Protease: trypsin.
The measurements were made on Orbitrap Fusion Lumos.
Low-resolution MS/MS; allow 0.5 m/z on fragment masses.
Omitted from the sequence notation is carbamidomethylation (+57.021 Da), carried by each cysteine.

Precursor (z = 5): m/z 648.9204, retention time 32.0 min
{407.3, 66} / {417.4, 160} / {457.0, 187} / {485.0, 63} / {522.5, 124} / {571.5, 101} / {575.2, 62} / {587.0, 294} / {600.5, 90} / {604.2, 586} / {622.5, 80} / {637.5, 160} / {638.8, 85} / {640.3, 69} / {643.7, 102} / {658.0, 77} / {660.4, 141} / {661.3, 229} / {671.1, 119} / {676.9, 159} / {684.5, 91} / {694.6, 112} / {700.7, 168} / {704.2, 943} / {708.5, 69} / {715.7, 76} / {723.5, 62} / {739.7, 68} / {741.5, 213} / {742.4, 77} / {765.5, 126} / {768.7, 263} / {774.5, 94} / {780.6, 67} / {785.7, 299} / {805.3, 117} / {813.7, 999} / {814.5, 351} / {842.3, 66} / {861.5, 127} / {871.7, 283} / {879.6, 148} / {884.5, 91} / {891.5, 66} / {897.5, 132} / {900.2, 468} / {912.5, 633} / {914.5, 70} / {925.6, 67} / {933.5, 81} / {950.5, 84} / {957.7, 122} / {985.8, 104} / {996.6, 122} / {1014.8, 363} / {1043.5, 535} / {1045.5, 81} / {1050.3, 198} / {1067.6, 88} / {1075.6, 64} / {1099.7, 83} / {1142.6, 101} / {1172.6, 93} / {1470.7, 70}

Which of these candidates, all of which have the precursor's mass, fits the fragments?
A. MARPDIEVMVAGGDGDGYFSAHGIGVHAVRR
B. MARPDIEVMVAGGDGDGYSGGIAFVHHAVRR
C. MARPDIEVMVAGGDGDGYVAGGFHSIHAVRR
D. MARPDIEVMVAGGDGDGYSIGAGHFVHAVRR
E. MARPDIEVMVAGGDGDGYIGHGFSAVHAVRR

D
The counts of b and y ions that match are 26 for A, 25 for B, 24 for C, 28 for D and 24 for E.

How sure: confident, 99%
Peaks accounted for:
b(7) or y(15)^2: 813.7
y(13)^2: 704.2
b(8): 912.5
y(11)^2: 604.2
b(9): 1043.5
y(17)^2: 900.2
y(20)^2: 1014.8
y(14)^2: 785.7
y(16)^2: 871.7
b(15)-18^2: 741.5
y(21)^2: 1050.3
b(8)^2: 457.0
y(21)^3: 700.7
y(20)^3: 676.9
y(12)^2: 660.4
b(9)^2: 522.5
y(18)^2: 957.7
b(10): 1142.6
b(5): 571.5
y(7): 884.5
b(6): 684.5
y(17)^3: 600.5
y(22)^2: 1099.7
y(19)^3: 658.0
b(7)^2: 407.3